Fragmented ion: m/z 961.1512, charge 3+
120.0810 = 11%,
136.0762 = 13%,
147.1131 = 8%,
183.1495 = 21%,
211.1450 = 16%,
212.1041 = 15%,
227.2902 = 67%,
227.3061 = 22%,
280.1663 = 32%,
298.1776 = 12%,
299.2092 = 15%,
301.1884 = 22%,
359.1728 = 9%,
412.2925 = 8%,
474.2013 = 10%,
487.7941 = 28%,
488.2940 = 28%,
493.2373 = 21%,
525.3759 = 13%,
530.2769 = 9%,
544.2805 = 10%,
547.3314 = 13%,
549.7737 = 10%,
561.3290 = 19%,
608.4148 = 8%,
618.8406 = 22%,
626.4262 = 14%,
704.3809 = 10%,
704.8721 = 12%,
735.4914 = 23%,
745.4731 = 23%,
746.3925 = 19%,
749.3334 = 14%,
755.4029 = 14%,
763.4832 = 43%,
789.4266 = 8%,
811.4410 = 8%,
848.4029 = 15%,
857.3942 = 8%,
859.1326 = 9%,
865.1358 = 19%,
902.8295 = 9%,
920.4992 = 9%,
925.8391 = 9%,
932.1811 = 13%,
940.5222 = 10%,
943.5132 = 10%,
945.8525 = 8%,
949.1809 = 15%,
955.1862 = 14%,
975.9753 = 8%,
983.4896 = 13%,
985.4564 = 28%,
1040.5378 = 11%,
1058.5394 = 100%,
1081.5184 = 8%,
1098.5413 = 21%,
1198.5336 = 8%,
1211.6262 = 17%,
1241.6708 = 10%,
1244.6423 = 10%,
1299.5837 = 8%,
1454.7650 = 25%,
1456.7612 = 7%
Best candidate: SPLDTTNQQLISEPLSVPIVTDEEQK [90%]
Mods: none; Formula: C124H205N31O47; Monoisotopic mass: 2880.4604 Da; Precursor error: -9.9 ppm; Intensity explained: 29%; Bonds covered: 11 of 25; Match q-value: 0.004; Stretches of unproven order: S1-L3, D4-Q8, S12-E13, P14-L15, S16-V17, P18-I19, T21-Q25
Peak assignments: 147.11 y1, 749.33 y6, 848.40 y7, 1058.54 y9, 1244.64 y11, 1454.77 y13, 298.18 b3, 857.39 b8, 985.46 b9, 1098.54 b10, 1211.63 b11, 1040.54 y9-H2O, 280.17 b3-H2O, 1081.52 b10-NH3

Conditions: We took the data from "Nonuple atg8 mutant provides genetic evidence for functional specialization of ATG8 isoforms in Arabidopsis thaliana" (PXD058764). The sample is from Arabidopsis thaliana. Sample conditions: strain: Col-0; material: seedlings, 7-day-old; extract: streptavidin pull-down of biotinylated proteins, on-bead trypsin digest. Digestion of the proteins employed trypsin. MS/MS on Orbitrap Exploris 480, fragmentation by HCD.